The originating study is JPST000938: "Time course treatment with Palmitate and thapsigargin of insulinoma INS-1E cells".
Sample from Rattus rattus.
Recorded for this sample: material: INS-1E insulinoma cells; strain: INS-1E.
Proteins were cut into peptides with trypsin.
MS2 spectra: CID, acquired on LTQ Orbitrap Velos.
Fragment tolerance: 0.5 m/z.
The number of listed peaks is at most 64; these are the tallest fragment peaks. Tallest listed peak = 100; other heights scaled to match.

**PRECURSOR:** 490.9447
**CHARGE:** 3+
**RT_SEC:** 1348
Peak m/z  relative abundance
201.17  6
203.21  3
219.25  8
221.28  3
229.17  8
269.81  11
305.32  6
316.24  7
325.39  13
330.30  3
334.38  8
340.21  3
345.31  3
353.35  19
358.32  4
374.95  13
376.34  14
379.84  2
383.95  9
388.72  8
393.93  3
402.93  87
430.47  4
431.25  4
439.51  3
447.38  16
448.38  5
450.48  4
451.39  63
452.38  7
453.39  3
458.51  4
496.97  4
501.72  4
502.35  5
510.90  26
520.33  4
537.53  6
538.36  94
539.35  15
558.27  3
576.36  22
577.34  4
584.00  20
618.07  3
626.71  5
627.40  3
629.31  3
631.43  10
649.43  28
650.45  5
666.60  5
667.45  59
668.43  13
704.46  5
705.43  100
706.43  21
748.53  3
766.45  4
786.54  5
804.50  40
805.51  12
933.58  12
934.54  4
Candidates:
- [iTRAQ8plex]-AAEEVESK[iTRAQ8plex], secure
Formula: C49[13C]14H107N15[15N]2O22; Mass error: -4.4 ppm; Intensity explained: 78%; Bonds covered: 7 of 7; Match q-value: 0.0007; Residues whose order the peaks leave open: none
Fragment assignments: 269.81: y2^2 | 334.38: y3^2 | 353.35: b4^2 | 374.95: y4-H2O^2 | 376.34: b1 | 383.95: y4^2 | 402.93: b5^2 | 447.38: b2 | 451.39: y1 | 452.38: y1 M+1 | 510.90: b7^2 | 538.36: y2 | 539.35: y2 M+1 | 576.36: b3 | 577.34: b3 M+1 | 649.43: y3-H2O | 667.45: y3 | 668.43: y3 M+1 | 705.43: b4 | 706.43: b4 M+1 | 748.53: y4-H2O | 766.45: y4 | 804.50: b5 | 805.51: b5 M+1 | 933.58: b6 | 934.54: b6 M+1